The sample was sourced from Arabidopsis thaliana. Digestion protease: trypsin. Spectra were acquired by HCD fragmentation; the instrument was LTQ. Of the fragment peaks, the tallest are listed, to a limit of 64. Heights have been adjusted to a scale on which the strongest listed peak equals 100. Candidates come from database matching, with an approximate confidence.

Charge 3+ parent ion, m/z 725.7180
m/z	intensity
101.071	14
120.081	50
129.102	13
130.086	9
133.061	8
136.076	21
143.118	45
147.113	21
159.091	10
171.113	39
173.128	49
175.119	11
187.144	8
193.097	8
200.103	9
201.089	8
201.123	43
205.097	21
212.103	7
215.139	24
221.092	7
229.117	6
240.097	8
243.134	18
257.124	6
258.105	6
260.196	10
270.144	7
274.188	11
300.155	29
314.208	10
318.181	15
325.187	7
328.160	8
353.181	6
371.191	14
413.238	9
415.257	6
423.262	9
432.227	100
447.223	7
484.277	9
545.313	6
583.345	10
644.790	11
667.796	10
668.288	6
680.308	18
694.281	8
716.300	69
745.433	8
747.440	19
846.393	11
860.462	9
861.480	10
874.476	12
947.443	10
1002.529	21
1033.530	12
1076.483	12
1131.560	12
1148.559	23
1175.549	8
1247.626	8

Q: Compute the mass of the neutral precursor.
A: The expression (m/z − 1.00728) × 3 evaluates to 2174.132 Da.

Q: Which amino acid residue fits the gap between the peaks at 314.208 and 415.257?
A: The spacing of 101.049 matches threonine (T), whose residue mass is 101.048.

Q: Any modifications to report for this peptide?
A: No reportable modification.

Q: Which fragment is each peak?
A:
  101.071 imm(Q)
  129.102 y_1-H2O
  130.086 y_1-NH3
  136.076 imm(Y)
  147.113 y_1
  173.128 a_2
  201.123 b_2
  260.196 y_2
  314.208 b_3
  325.187 int PNL
  328.160 int AQQ
  415.257 b_4
  423.262 y_3
  484.277 b_5-H2O
  583.345 b_6-H2O
  747.440 y_6
  861.480 y_7
  1033.530 y_9
  1148.559 y_10
  1247.626 y_11

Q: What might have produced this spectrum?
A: SLITSVAQQVDGDNPNLYLK (99%)

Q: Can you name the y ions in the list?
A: y1, y2, y3, y6, y7, y9, y10 and y11.

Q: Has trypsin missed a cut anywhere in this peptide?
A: No, none.

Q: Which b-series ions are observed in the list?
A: b2, b3 and b4.

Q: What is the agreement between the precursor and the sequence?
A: Calculated m/z 725.7146 implies an error of +4.7 ppm.